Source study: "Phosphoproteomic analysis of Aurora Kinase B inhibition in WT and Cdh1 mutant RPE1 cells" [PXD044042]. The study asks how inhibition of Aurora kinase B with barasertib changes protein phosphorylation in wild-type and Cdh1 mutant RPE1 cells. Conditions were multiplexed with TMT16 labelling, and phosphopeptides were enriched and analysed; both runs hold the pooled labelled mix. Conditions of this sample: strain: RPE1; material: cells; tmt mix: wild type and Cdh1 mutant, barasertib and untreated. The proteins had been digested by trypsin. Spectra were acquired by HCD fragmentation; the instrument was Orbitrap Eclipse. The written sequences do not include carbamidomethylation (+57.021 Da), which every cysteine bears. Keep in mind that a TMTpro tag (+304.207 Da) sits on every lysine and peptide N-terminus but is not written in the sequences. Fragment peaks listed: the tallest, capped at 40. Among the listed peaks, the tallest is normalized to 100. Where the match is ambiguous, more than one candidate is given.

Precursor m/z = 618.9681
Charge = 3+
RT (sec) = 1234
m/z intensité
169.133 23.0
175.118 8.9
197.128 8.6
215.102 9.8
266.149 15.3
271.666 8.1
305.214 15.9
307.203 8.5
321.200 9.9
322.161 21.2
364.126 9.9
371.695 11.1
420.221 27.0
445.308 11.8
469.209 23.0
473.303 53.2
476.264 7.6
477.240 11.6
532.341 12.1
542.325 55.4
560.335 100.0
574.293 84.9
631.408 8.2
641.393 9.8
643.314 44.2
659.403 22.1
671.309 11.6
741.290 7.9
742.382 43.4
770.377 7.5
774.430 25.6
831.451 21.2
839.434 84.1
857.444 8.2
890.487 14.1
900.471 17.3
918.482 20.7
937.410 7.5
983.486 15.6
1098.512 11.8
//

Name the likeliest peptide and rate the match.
{"PASVDGSPVS[Phospho]PSTNR": "99%"}

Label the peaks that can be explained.
b3 560.335
y5 574.293
y8-H3PO4 839.434
b3-H2O 542.325
b2 473.303
y6-H3PO4 643.314
y7-H3PO4 742.382
y8-H3PO4^2 420.221
b5 774.430
int. PV-CO 169.133
y8^2 469.209
b4 659.403
b6 831.451
y6-H3PO4^2 322.161
b7 918.482
b7-H2O 900.471
intact tag 305.214
y10-H3PO4 983.486
a7 890.487
a3 532.341
y11-H3PO4 1098.512
a2 445.308
y4 477.240
y7-H3PO4^2 371.695
int. PVS[Phospho] 364.126
b4-H2O 641.393
int. VD 215.102
y1 175.118
int. PV 197.128
a4 631.408
y6 741.290
y8 937.410

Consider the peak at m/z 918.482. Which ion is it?
At m/z 918.482 the ion is b7, which denotes the first 7 residues (PASVDGS), charge 1+.